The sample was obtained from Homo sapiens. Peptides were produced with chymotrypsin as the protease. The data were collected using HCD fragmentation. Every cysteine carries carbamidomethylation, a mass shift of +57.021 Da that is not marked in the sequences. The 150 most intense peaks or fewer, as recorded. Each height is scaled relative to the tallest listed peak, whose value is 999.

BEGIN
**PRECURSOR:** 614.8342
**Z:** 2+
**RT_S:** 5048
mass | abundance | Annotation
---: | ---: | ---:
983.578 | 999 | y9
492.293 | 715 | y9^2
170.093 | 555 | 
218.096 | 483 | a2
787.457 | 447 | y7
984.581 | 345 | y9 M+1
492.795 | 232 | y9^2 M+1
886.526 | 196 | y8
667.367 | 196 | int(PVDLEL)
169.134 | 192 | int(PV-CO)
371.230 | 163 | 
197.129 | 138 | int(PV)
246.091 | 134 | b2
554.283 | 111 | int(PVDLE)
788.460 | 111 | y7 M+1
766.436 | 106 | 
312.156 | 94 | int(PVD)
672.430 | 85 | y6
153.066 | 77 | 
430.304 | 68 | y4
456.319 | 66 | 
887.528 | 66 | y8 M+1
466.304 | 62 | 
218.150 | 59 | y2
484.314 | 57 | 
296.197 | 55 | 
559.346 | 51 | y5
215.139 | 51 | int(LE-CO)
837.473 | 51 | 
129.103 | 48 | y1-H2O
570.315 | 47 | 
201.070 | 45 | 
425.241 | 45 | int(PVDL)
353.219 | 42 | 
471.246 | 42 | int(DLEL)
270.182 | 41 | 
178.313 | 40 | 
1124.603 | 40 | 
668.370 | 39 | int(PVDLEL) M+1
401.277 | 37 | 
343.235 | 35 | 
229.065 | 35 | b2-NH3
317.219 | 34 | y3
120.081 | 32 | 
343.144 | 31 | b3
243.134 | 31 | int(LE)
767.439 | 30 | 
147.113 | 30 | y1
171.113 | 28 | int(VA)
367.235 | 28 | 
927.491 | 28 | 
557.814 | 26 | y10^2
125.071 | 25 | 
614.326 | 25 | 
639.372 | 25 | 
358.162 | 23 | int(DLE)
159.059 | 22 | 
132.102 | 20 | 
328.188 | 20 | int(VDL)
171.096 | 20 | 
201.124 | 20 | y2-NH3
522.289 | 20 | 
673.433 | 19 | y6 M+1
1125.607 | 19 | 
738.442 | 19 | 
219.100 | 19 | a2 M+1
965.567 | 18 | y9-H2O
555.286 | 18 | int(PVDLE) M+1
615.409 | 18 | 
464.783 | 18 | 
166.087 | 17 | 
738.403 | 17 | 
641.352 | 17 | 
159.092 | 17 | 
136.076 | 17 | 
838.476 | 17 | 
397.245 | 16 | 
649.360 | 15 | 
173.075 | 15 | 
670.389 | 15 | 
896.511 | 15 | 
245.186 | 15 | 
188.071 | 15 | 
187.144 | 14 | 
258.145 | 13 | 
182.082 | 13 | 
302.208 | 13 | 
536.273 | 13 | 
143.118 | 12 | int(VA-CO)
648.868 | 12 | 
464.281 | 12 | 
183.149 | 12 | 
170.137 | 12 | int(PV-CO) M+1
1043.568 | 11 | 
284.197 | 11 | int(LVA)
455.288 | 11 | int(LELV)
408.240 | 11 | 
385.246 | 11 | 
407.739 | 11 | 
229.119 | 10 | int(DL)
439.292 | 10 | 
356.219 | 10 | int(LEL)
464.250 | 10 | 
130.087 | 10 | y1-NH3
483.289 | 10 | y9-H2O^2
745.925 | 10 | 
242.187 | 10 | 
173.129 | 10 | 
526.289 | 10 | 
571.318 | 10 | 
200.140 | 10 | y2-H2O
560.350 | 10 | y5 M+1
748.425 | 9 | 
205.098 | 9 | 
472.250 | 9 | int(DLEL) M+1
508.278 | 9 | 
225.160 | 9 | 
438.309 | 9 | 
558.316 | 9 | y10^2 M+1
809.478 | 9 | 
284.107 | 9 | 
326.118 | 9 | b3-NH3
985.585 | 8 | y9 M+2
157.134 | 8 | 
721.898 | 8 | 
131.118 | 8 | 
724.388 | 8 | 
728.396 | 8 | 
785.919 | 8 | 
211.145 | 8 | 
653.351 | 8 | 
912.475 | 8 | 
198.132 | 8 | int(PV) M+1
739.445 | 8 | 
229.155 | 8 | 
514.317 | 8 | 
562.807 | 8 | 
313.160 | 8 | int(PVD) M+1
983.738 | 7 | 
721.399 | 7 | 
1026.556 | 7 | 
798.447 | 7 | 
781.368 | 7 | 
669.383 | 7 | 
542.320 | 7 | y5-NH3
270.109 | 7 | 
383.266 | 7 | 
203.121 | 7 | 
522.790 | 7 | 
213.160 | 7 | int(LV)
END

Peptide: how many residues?
11 amino acid residues.

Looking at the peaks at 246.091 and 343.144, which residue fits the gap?
The interval measures 97.053 and matches proline (P), residue mass 97.053.

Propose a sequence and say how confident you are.
NMPVDLELVAK (prob. 99%)